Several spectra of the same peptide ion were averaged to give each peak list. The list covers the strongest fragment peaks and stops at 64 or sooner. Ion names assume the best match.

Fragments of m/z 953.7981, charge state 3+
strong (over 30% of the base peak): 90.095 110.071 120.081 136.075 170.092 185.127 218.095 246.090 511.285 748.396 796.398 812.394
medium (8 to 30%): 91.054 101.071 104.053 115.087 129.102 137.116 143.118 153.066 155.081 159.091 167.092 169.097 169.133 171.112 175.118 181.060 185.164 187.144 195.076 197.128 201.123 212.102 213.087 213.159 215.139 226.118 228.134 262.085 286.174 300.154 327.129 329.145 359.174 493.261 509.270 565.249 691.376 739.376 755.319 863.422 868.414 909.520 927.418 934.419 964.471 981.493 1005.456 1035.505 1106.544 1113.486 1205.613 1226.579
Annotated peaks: 167.09 (y(2)^2); 246.09 (b(2)); 359.17 (b(3)); 934.42 (b(9)); 1113.49 (b(12)-CH4SO); 1226.58 (b(13)-CH4SO); 218.10 (a(2)); 101.07 (immonium Q); 104.05 (immonium M)
Candidate sequences:
- NMITGAAQM[Oxidation]DGAILVVAATDGPM[Carbamidomethyl]PQTR[Carbamidomethyl]	0.50
- NMITGAAQM[Oxidation]D[Carbamidomethyl]GAILVVAATDGPMPQTR[Carbamidomethyl]	0.05

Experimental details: The sample was prepared from Escherichia coli. For these spectra the fragmentation method was HCD.